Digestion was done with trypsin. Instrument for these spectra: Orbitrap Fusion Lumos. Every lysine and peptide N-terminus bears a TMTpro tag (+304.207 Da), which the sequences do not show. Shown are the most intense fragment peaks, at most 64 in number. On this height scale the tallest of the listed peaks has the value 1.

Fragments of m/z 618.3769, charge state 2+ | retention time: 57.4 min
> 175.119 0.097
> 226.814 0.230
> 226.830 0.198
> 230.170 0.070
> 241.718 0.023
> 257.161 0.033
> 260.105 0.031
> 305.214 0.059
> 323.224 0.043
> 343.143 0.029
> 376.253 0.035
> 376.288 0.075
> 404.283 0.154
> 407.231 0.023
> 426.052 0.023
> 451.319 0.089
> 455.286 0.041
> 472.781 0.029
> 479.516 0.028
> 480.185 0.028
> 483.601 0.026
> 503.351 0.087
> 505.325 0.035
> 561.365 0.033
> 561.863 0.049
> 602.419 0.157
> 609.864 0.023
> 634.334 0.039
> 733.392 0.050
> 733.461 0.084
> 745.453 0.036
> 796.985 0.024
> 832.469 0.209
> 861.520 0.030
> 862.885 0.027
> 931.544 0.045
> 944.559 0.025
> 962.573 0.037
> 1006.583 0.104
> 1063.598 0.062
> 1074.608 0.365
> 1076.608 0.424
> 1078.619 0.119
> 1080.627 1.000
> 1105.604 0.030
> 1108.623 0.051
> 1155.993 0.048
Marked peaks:
175.119  y1 +R
634.334  y5
832.469  y7 +VV
404.283  b1 +V
503.351  b2 +V
602.419  b3 +V
733.461  b4 +M
861.520  b5 +Q
962.573  b6 +T
257.161  y2-NH3
944.559  b6-H2O
376.288  a1
609.864  parent-NH3 2+
305.214  tag ion
Potential peptides:
#1 VVVMQTVR 0.99
Calculated monoisotopic mass: 1234.7392 Da | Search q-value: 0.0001 | Order taken from the database: none